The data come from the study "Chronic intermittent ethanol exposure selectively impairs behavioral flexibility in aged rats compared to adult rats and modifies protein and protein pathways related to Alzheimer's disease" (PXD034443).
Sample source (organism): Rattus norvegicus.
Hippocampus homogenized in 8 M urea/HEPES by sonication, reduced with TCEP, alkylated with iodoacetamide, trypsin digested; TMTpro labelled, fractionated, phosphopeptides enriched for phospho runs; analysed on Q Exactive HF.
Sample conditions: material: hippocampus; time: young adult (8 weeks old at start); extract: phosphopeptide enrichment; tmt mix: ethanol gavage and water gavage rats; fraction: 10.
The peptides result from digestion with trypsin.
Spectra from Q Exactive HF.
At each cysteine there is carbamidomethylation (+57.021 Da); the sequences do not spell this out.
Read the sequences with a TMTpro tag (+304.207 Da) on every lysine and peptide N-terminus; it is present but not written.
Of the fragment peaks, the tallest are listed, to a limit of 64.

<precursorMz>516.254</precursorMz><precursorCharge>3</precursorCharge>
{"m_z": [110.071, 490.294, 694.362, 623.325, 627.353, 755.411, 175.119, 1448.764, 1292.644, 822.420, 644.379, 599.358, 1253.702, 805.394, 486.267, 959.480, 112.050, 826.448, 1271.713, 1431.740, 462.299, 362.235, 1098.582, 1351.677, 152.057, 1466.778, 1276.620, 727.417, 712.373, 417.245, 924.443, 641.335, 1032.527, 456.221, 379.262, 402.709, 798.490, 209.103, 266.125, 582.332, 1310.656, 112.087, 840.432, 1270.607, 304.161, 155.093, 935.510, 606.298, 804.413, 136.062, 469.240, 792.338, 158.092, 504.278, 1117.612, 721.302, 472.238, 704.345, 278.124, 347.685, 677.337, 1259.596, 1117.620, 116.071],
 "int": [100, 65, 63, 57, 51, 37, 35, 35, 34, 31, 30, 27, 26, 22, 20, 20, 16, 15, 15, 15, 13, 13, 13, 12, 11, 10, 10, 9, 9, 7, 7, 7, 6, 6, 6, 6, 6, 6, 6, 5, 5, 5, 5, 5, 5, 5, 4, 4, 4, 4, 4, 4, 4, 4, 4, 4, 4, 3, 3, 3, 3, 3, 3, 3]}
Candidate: GQHQAHS[Phospho]LER
Assignment confidence: 0.99
Next best: n/a
Modifications: phosphorylation on S7
Formula: C55[13C]7H101N20[15N]2O22P
Theoretical neutral mass: 1545.7374 Da
Backbone bonds with an ion: 8 of 9
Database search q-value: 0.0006
Precursor neutral mass: 1545.740 Da
Residues the ladder does not order: H6-S7
Labelled peaks:
  175.119 y1
  304.161 y2
  417.245 y3
  721.302 y5
  792.338 y6
  362.235 b1
  490.294 b2
  627.353 b3
  755.411 b4
  826.448 b5
  158.092 y1-17
  486.267 y4-98
  623.325 y5-98
  694.362 y6-98
  347.685 y6-98^2
  822.420 y7-98
  959.480 y8-98
  1032.527 b7-98
  462.299 a2
  599.358 a3
  727.417 a4
  209.103 int AH
  266.125 int QH
  110.071 immonium H
  112.087 immonium R-17